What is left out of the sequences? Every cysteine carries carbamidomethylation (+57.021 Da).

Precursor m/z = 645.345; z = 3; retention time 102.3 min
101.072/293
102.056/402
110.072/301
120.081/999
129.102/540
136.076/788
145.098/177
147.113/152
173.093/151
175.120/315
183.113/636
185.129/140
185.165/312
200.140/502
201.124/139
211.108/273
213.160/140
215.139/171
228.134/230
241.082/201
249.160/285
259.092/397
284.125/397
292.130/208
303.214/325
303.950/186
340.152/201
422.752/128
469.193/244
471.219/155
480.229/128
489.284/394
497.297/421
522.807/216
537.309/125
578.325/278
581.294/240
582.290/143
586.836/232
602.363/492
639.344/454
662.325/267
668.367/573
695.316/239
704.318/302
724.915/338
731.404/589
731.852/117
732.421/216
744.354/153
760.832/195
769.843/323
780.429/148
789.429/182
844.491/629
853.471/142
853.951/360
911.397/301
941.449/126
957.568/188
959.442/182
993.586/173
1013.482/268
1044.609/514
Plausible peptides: {"QVEELYQSLLELGEKR": 0.99}
Modified residues: none; Molecular formula: C85H140N22O29; Organism: Mus musculus; Neutral mass: 1933.013 Da; Residues whose order the peaks leave open: Q1-V2, G13-E14
Assignments:
101.072/293 [a1+]
102.056/402 [Imm-E]
110.072/301 [?]
120.081/999 [?]
129.102/540 [?]
136.076/788 [Imm-Y]
145.098/177 [?]
147.113/152 [?]
173.093/151 [?]
175.120/315 [y1+]
183.113/636 [internal SL-H2O]
185.129/140 [?]
185.165/312 [?]
200.140/502 [a2+]
201.124/139 [internal SL]
211.108/273 [b2-NH3+]
213.160/140 [?]
215.139/171 [?]
228.134/230 [b2+]
241.082/201 [internal EE-H2O]
249.160/285 [?]
259.092/397 [internal EE]
284.125/397 [?]
292.130/208 [internal YQ]
303.214/325 [y2+]
303.950/186 [?]
340.152/201 [b3-NH3+]
422.752/128 [y7++]
469.193/244 [b4-NH3+]
471.219/155 [?]
480.229/128 [?]
489.284/394 [y4+]
497.297/421 [?]
522.807/216 [y9++]
537.309/125 [?]
578.325/278 [y10-NH3++]
581.294/240 [b5-H2O+]
582.290/143 [?]
586.836/232 [y10++]
602.363/492 [y5+]
639.344/454 [precursor-H2O+++]
662.325/267 [?]
668.367/573 [y11++]
695.316/239 [?]
704.318/302 [?]
724.915/338 [y12++]
731.404/589 [y6+]
731.852/117 [?]
732.421/216 [?]
744.354/153 [b6-H2O+]
760.832/195 [?]
769.843/323 [?]
780.429/148 [y13-H2O++]
789.429/182 [y13++]
844.491/629 [y7+]
853.471/142 [?]
853.951/360 [y14++]
911.397/301 [?]
941.449/126 [?]
957.568/188 [y8+]
959.442/182 [b8-H2O+]
993.586/173 [?]
1013.482/268 [?]
1044.609/514 [y9+]

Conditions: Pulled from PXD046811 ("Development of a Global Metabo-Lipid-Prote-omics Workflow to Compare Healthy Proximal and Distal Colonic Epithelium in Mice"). The origin of the sample is Mus musculus. Sample conditions: genotype: wild type; health: healthy. The digestion used trypsin. The spectra come from Q Exactive HF-X, and fragmentation was by HCD.